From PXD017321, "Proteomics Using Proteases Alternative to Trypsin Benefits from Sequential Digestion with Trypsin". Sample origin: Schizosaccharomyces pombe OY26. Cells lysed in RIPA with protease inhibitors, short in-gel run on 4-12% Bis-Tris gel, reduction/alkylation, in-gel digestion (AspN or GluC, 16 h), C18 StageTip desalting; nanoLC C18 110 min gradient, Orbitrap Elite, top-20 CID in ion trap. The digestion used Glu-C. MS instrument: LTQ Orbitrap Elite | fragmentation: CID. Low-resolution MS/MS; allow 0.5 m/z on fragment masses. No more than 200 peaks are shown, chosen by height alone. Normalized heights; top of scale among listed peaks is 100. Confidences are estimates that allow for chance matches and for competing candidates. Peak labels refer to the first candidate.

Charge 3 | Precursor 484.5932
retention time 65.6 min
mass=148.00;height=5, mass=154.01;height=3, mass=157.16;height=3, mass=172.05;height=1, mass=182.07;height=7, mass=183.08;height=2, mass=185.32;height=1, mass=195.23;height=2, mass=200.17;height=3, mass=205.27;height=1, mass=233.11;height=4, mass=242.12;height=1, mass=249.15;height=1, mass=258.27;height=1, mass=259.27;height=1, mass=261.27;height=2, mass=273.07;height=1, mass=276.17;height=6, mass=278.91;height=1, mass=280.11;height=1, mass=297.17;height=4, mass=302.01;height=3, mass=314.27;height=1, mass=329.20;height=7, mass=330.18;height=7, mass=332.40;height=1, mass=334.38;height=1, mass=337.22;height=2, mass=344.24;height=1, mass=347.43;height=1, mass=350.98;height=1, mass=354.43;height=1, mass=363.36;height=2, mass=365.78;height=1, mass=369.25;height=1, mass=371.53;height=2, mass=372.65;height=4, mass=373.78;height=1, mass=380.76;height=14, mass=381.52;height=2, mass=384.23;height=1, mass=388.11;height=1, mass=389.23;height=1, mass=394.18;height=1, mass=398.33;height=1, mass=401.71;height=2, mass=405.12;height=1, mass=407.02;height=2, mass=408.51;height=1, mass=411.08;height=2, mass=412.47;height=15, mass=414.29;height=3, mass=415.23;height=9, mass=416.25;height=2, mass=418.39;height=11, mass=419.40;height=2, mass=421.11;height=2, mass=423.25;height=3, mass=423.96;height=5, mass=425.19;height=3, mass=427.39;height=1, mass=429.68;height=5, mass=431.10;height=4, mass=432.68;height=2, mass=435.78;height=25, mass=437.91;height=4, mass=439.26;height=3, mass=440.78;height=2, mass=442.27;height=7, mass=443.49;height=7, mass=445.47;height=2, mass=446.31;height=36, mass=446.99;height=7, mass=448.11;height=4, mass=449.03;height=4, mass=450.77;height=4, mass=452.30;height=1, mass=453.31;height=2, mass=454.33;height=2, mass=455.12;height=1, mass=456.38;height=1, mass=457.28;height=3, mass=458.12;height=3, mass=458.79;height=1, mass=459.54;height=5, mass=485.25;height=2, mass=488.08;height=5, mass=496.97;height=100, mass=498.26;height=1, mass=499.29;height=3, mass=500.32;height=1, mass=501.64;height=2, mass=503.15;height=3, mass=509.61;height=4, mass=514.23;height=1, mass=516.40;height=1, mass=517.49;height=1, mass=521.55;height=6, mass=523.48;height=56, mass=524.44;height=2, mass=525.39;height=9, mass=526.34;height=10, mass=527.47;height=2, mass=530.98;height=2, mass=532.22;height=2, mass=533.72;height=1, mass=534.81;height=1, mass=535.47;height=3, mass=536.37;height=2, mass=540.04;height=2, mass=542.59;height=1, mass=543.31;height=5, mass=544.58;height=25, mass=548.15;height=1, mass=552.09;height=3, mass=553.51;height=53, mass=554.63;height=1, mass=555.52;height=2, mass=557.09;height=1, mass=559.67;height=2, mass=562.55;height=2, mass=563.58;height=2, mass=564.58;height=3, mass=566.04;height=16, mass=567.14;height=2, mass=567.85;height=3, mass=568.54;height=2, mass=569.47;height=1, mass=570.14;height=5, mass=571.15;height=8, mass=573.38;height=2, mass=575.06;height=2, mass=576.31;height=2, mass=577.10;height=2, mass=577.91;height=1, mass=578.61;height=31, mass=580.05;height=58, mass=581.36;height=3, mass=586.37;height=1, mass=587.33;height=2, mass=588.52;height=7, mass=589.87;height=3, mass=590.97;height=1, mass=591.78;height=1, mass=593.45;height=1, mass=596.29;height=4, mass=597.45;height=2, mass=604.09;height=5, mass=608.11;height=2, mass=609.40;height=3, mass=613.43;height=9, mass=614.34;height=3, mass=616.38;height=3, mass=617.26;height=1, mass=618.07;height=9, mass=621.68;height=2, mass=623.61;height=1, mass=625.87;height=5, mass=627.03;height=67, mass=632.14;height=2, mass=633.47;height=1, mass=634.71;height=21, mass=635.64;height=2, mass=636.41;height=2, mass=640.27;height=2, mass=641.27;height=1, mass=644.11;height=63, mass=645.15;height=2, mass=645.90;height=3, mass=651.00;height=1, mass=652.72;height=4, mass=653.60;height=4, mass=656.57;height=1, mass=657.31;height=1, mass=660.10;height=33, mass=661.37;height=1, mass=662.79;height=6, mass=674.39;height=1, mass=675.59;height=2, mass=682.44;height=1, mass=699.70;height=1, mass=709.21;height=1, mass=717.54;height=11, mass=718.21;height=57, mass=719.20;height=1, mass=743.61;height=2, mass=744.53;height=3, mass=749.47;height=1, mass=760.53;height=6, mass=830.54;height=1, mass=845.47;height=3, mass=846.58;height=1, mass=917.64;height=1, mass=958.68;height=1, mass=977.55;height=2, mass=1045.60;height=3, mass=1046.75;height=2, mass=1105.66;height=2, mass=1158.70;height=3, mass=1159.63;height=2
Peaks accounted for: 148.00 -> y1; 276.17 -> y2; 760.53 -> y6; 380.76 -> y6++; 446.31 -> y7++; 496.97 -> y8++; 1105.66 -> y9; 553.51 -> y9++; 627.03 -> y10++; 418.39 -> y10+++; 200.17 -> b2; 435.78 -> b11+++; 499.29 -> y4-H2O; 544.58 -> y9-H2O++; 618.07 -> y10-H2O++; 412.47 -> y10-H2O+++; 329.20 -> b3-H2O; 543.31 -> b5-H2O; 523.48 -> b9-H2O++; 580.05 -> b10-H2O++; 644.11 -> b11-H2O++; 500.32 -> y4-H2O M+1
Likeliest peptide: QAFLTMSRQIKE (99%)
Modifications: none
Monoisotopic mass: 1450.7602 Da
Precursor mass error: -1.7 ppm
Intensity explained: 49%
Bonds covered: 7 of 11
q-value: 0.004
Protein match: GTP-binding protein ypt1 (ypt1, P11620)
Residues: 160-171
Residues whose order the peaks leave open: Q1-A2, S7-I10